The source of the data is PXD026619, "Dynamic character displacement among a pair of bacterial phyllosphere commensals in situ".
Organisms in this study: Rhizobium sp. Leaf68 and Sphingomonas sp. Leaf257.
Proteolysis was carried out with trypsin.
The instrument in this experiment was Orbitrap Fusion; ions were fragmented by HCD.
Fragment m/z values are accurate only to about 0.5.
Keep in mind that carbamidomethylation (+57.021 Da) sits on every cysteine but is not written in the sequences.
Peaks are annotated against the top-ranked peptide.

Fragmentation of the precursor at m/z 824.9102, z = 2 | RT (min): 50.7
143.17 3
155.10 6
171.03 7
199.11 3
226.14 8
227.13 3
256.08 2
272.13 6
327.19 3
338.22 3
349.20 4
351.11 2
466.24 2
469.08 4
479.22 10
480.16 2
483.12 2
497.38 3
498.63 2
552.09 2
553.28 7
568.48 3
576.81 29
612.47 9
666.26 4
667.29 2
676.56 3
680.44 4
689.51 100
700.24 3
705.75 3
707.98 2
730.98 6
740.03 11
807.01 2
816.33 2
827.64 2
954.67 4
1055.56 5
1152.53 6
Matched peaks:
338.22  y2
466.24  y3
553.28  y4
666.26  y5
1055.56  y8
1152.53  y9
576.81  y9²⁺
612.47  y10²⁺
689.51  y12²⁺
740.03  y13²⁺
171.03  b2
272.13  b3
497.38  b6
351.11  b4-H2O
479.22  b6-H2O
143.17  a2
480.16  b6-H2O iso1
Candidate peptides:
- GLTPGAPTQCISQYR, probability 0.99
PTMs: only the fixed ones; Chemical formula: C70H113N21O23S; Calculated mass: 1647.8039 Da; Mass error: +1.2 ppm; Observed mass: 1647.806 Da; Residues the ladder does not order: G1-L2, P4-G5, T8-C10, Y14-R15